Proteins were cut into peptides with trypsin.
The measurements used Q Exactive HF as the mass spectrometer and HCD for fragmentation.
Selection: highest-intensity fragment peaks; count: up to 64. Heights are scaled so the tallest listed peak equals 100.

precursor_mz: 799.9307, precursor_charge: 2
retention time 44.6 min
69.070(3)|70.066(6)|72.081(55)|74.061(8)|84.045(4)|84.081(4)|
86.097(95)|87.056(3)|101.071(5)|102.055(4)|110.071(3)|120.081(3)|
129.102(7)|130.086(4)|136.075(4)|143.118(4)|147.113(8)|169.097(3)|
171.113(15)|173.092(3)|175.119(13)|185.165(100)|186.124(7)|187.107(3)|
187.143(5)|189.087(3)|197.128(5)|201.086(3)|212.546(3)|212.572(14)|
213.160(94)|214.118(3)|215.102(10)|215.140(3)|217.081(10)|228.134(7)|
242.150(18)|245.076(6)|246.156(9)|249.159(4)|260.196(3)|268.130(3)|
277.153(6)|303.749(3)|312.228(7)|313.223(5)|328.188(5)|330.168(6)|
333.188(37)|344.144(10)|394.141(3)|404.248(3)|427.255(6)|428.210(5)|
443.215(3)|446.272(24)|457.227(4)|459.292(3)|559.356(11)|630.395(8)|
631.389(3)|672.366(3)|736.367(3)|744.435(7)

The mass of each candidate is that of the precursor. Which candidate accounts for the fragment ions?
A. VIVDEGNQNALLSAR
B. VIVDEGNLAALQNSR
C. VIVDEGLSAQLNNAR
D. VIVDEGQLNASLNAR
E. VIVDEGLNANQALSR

(A)
Ion matches (b and y): 10 for A, 4 for B, 5 for C, 5 for D and 5 for E.

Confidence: very high, 99%
Marked peaks: imm V at 72.081, imm E-18 at 84.045, imm L/I at 86.097, imm N at 87.056, imm Q at 101.071, imm E at 102.055, y1 at 175.119, a2 at 185.165, int VD-28 at 187.107, b2 at 213.160, int VD at 215.102, int DE-28 at 217.081, int DE at 245.076, y2 at 246.156, b3 at 312.228, int IVD at 328.188, y3 at 333.188, int VDE at 344.144, b4 at 427.255, y4 at 446.272, int IVDE at 457.227, y5 at 559.356, y6 at 630.395, y7 at 744.435